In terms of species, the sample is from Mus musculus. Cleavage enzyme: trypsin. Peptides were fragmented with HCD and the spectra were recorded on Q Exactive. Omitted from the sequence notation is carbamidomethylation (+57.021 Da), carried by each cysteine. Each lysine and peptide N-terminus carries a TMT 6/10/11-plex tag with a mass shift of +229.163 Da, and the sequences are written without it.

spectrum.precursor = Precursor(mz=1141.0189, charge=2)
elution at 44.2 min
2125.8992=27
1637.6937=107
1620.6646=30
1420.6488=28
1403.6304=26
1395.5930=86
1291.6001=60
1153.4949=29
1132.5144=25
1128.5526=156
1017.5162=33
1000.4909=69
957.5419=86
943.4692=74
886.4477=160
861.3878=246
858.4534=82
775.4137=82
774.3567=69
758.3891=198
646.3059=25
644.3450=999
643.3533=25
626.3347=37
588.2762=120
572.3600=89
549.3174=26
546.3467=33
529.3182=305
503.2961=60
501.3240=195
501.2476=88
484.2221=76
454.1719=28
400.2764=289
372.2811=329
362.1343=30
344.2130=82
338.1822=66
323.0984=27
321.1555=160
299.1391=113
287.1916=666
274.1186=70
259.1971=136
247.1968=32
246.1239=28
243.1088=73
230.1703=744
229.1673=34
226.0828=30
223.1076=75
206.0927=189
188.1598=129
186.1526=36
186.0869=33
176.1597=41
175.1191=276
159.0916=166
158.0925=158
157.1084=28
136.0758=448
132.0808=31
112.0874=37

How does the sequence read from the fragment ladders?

Precursor: m/z 1141.0189; charge: 2+; neutral mass: 2280.023 Da.

Beginning at water plus a proton (19.018), read the y ions from the C-terminus:
y1 175.1191: +156.1013 = R
y2 338.1822: +163.0631 = Y
y3 501.2476: +163.0654 = Y
y4 588.2762: +87.0286 = S
y5 774.3567: +186.0805 = W
y6 861.3878: +87.0311 = S
y8 1153.4949: +292.1071 = perhaps E + Y (order unknown)
y(n) 1395.5930: +242.0981 = perhaps N + Q (order unknown)
y(n) 1637.6937: +242.1007 = perhaps N + Q (order unknown)
Between the last y ion and the whole peptide (MH+): 643.34 = a gap, not read here

b ladder, read from the N-terminal end, beginning with a proton (1.007):
b1 287.1916: +286.1843 = G with the terminal +229.16
b2 400.2764: +113.0848 = L/I
b3 529.3182: +129.0418 = E
b4 644.3450: +115.0268 = D
b5 758.3891: +114.0441 = N
b6 886.4477: +128.0586 = Q
b7 943.4692: +57.0215 = G
b8 1000.4909: +57.0217 = G
b9 1128.5526: +128.0617 = Q
b10 1291.6001: +163.0475 = Y
b11 1420.6488: +129.0487 = E

matched_peptide = GLEDNQGGQYESWSYYR; calculated_mass = 2280.029 Da. Telling L from I takes more than these masses.

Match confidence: very high
Annotation:
Imm-R-NH3 112.09
Imm-Y 136.08
y1-H2O+ 157.11
y1-NH3+ 158.09
Imm-W 159.09
y1+ 175.12
internal QG 186.09
whole tag 230.17
internal NQ 243.11
internal SW-CO 246.12
a1+ 259.20
internal SW 274.12
b1+ 287.19
y2-NH3+ 321.16
y2+ 338.18
a2+ 372.28
b2+ 400.28
y3-NH3+ 484.22
y3+ 501.25
a3+ 501.32
b3+ 529.32
y4+ 588.28
b4-H2O+ 626.33
b4+ 644.35
b5+ 758.39
y5+ 774.36
a6+ 858.45
y6+ 861.39
b6+ 886.45
b7+ 943.47
b8+ 1000.49
b9+ 1128.55
prec-NH3++ 1132.51
y8+ 1153.49
b10+ 1291.60
y11+ 1395.59
b11-NH3+ 1403.63
b11+ 1420.65
y13-NH3+ 1620.66
y13+ 1637.69